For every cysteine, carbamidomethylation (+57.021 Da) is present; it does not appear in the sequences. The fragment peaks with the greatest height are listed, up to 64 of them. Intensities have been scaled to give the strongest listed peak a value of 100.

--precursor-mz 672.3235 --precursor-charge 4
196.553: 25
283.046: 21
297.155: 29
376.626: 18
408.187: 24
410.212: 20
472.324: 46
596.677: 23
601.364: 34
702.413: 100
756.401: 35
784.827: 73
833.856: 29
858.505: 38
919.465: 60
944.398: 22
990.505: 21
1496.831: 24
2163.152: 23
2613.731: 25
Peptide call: GYFEDRRPSANCDPYGVTEALIR, weak, 60%
Fragment annotation: 702.413 y6, 784.827 b13^2, 472.324 y4, 858.505 y8, 601.364 y5

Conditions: The material is from Sparus aurata. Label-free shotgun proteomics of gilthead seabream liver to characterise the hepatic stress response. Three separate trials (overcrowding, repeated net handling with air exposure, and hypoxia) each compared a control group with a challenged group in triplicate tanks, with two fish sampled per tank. Digest: trypsin. Instrument: Q Exactive.